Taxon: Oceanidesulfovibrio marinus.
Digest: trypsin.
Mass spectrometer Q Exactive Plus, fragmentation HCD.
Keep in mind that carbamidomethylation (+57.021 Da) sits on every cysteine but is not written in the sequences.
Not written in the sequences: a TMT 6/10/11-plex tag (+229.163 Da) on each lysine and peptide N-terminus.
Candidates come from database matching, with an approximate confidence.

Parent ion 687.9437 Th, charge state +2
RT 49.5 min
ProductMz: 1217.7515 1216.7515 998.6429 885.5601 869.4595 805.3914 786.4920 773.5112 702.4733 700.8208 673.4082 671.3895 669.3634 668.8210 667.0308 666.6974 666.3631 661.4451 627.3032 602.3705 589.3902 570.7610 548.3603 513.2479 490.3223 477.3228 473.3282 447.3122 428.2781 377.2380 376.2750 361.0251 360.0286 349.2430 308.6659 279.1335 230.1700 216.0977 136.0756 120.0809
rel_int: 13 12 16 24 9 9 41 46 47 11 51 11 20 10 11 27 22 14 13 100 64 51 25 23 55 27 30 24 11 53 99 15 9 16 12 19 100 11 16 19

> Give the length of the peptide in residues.
Residue count: 8.

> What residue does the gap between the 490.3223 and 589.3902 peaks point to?
A residue mass of 99.0684, that of valine (V), matches the observed gap of 99.0679.

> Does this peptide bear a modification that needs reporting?
No.

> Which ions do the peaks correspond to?
120.0809 is immonium F, 230.1700 is tag ion, 349.2430 is a1, 376.2750 is y1, 377.2380 is b1, 490.3223 is b2, 589.3902 is b3, 602.3705 is y3, 673.4082 is y4, 702.4733 is b4, 773.5112 is b5, 786.4920 is y5, 885.5601 is y6, 998.6429 is y7

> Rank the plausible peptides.
FLVLAPEK
Estimated probability: 0.99

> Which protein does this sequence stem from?
PTS sugar transporter subunit IIA (DQK91_20895, A0A6P1ZDZ3), residues 101 to 108.

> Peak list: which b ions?
b1, b2, b3, b4 and b5.